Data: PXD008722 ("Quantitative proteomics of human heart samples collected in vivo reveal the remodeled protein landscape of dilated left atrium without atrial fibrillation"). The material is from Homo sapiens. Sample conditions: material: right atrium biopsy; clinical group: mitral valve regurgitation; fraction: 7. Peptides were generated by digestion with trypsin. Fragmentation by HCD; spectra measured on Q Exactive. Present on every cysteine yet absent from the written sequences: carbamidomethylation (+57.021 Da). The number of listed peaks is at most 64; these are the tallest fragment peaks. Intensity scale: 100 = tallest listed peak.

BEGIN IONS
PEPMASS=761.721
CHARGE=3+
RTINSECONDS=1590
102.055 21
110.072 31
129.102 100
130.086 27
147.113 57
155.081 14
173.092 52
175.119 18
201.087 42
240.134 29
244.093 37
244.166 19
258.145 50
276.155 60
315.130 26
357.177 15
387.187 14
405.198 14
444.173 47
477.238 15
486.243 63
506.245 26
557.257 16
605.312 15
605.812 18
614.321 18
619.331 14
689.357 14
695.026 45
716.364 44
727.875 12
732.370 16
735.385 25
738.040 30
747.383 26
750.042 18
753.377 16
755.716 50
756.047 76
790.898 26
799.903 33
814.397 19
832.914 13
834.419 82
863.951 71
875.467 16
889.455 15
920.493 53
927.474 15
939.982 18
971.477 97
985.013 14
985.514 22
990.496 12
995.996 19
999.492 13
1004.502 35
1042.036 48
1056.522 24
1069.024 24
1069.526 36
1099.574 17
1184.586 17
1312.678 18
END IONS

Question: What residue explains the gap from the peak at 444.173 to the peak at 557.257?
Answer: Spacing 113.084 -> leucine or isoleucine (L/I), residue mass 113.084.

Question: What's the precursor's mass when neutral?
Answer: 2282.141 Da, obtained as 3 × (m/z − 1.00728).

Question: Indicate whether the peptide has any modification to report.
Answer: No reportable modification.

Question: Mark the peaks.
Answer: 129.102 = y1-H2O, 971.477 = y8, 834.419 = y7, 756.047 = precursor-NH3+++, 863.951 = y14++, 486.243 = y8++, 276.155 = y2, 147.113 = y1, 920.493 = y15++, 173.092 = a2, 258.145 = y2-H2O, 755.716 = precursor-H2O+++, 1042.036 = y17++, 444.173 = b4, 695.026 = y17+++, 716.364 = b12-H2O++, 201.087 = b2, 244.093 = internal EN, 1069.526 = b18++ isotope, 1004.502 = b17++, 799.903 = y13++, 110.072 = immonium H, 738.040 = y18+++, 130.086 = y1-NH3, 790.898 = y13-H2O++, 315.130 = b3, 506.245 = y4, 747.383 = y6, 735.385 = y12++, 1069.024 = b18++, 1056.522 = b9, 985.514 = y16++ isotope, 102.055 = immonium E, 995.996 = b17-NH3++, 814.397 = b7, 605.812 = y10-NH3++, 1312.678 = b11, 614.321 = y10++, 939.982 = b16++, 1184.586 = b10, 1099.574 = y9, 557.257 = b5, 889.455 = b15++, 605.312 = y10-H2O++, 477.238 = y8-H2O++, 927.474 = b8, 357.177 = internal NEL, 619.331 = y5, 985.013 = y16++, 405.198 = y3, 387.187 = y3-H2O, 832.914 = b14++

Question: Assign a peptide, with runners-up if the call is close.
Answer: {"AENELKELEQKHSQLTEEK": "99%"}